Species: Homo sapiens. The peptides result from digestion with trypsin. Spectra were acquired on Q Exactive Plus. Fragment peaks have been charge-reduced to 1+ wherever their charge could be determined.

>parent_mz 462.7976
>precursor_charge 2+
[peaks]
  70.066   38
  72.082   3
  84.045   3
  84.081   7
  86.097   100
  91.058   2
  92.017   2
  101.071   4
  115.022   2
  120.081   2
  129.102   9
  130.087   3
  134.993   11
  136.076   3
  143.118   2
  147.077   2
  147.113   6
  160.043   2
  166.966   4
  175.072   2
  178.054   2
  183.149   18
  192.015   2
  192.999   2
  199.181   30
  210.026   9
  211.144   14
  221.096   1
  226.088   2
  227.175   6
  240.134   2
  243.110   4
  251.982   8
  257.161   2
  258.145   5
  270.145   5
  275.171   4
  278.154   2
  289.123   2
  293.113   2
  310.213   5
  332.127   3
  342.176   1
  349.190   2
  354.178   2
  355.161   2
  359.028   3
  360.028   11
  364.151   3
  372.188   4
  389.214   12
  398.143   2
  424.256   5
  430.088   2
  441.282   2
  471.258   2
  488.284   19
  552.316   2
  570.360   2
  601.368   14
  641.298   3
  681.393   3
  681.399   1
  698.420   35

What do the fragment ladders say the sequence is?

The precursor appears at m/z 462.7976 with charge 2+; its neutral mass is 923.581 Da.

y series, read from the C-terminus, beginning at water plus a proton (19.018):
y1 147.113: +128.095 = K
y2 275.171: +128.058 = Q
y3 389.214: +114.043 = N
y4 488.284: +99.070 = V
y5 601.368: +113.084 = L/I
y6 698.420: +97.052 = P
Gap between the last y ion and the whole peptide (MH+): 226.17 = maybe L/I + L/I

What the steps support is (226.17 Da)PLVNQK; they leave the rest open. Any L could be I.

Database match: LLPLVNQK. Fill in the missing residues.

226.17: LL, 226.168 by calculation
Peptide mass: 923.580 Da (calculated).

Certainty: 0.99
Ions assigned: 147.113 y1; 275.171 y2; 389.214 y3; 488.284 y4; 601.368 y5; 698.420 y6; 227.175 b2; 129.102 y1-H2O; 130.087 y1-NH3; 257.161 y2-H2O; 258.145 y2-NH3; 372.188 y3-NH3; 471.258 y4-NH3; 681.393 y6-NH3; 199.181 a2; 183.149 internal LP-CO; 211.144 internal LP; 243.110 internal NQ; 310.213 internal PLV; 342.176 internal VNQ; 424.256 internal PLVN; 552.316 internal PLVNQ; 70.066 imm(P); 72.082 imm(V); 84.045 imm(Q-NH3); 84.081 imm(K-NH3); 86.097 imm(L/I); 101.071 imm(Q)